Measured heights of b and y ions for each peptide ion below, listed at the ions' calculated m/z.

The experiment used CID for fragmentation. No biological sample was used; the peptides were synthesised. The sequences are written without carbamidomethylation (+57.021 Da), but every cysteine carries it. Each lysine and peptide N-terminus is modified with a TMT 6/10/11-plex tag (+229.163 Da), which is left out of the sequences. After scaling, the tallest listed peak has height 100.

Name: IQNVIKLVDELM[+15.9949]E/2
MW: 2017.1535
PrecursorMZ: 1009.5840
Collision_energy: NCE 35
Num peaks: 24
343.2543 3 b1
471.3128 3 b2
577.8867 9 b6++
585.3558 4 b3
634.4288 12 b7++
667.8755 8 y9++
684.4242 24 b4
717.4098 3 y10++
741.4764 100 b9++
751.3179 2 y6
774.4313 3 y11++
797.5082 7 b5
805.9977 55 b10++
838.4605 3 y12++
862.5397 58 b11++
864.4019 4 y7
936.0574 33 b12++
1154.7661 7 b6
1221.6598 6 y8
1267.8502 6 b7
1334.7439 4 y9
1366.9186 5 b8
1481.9456 2 b9
1547.8552 1 y11

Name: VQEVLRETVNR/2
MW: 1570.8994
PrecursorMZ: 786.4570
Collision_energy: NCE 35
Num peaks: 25
329.2386 36 b1
388.2303 5 y3
457.2972 27 b2
477.8003 5 b6++
489.2780 73 y4
493.7907 9 y8++
542.3217 9 b7++
558.3120 27 y9++
586.3398 77 b3
592.8455 18 b8++
618.3206 41 y5
622.3413 9 y10++
642.3797 18 b9++
685.4082 55 b4
699.4011 73 b10++
798.4922 32 b5
887.5057 9 y7
954.5934 32 b6
986.5742 27 y8
1083.6360 82 b7
1115.6167 9 y9
1184.6836 9 b8
1243.6753 9 y10
1283.7521 18 b9
1397.7950 100 b10

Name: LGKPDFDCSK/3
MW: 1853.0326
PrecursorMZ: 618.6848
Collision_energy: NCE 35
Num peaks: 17
343.2543 4 b1
376.2757 4 y1
379.2704 7 b3++
400.2757 1 b2
463.3078 4 y2
485.3103 100 b5++
558.8445 4 b6++
623.3384 11 y3
696.3733 2 b8++
727.8893 2 y8++
738.3654 2 y4
739.8893 2 b9++
756.4001 12 y9++
757.5336 4 b3
885.4338 37 y5
969.6133 1 b5
1097.5134 5 y7